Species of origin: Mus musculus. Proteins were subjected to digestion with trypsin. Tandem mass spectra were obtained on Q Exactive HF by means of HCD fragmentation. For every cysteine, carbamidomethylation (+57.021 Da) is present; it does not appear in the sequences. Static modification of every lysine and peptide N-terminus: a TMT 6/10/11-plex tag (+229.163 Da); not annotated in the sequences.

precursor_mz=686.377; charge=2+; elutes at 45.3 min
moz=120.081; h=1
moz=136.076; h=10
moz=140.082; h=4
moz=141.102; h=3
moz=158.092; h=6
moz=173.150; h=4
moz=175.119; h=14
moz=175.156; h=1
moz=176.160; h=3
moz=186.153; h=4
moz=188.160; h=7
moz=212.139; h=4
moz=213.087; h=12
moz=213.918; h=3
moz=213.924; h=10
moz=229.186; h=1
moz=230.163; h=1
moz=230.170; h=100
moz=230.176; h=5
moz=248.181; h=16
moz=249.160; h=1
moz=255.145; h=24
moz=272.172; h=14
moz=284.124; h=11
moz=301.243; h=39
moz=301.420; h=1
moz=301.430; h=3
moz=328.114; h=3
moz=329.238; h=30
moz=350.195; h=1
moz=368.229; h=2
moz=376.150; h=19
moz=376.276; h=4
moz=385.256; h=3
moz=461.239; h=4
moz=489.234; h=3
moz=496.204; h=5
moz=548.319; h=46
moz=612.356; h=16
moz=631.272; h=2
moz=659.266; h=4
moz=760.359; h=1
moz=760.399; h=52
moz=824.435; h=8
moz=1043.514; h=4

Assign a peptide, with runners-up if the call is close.
VPADPDYLPR
ID confidence: almost certain

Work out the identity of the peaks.
230.170: intact tag; 760.399: y6; 548.319: y4; 301.243: a1; 329.238: b1; 255.145: y2-17; 376.150: internal-PDY; 612.356: b4; 175.119: y1; 272.172: y2; 213.087: internal-DP; 284.124: internal-PAD; 136.076: Y immonium; 824.435: b6; 158.092: y1-17; 496.204: internal-PADPD; 1043.514: y9; 659.266: internal-PADPDY; 328.114: internal-DPD; 385.256: y3; 489.234: internal-PDYL; 368.229: y3-17

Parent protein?
Dual specificity testis-specific protein kinase 1 (Tesk1, O70146), residues 249 to 258.

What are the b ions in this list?
b1, b4 and b6.